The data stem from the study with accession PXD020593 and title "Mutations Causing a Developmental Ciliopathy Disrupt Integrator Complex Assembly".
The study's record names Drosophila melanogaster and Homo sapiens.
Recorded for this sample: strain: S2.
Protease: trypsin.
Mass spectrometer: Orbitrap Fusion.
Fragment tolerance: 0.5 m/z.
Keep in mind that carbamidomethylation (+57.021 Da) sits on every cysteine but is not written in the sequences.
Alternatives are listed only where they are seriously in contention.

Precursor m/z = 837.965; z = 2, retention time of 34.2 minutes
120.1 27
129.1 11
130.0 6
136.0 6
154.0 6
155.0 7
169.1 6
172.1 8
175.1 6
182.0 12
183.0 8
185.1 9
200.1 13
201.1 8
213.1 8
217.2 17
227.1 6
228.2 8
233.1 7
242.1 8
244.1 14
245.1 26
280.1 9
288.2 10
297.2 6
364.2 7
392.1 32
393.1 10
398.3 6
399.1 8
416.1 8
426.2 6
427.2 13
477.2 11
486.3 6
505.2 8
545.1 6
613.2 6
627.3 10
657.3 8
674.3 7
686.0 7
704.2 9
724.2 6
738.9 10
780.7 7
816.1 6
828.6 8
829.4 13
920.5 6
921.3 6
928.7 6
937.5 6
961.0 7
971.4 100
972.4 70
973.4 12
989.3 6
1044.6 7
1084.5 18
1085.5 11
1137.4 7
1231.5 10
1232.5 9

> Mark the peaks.
mz,ion
175.1,y1 +R
288.2,y2 +L
674.3,y6
971.4,y9 +PTV
486.3,y9^2+
1084.5,y10 +L
1231.5,y11 +F
200.1,b2 +QA
297.2,b3 +P
704.2,b6 +FFL
399.1,y3-H2O
657.3,y6-NH3
477.2,y9-H2O^2+
182.0,b2-H2O
280.1,b3-NH3
426.2,b4-H2O
427.2,b4-NH3
172.1,a2
416.1,a4
120.1,F immonium
972.4,y9 isotope
1085.5,y10 isotope
1232.5,y11 isotope

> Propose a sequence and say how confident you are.
QAPFFLPTVSGLELR - 99%

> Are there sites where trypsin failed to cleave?
It has none.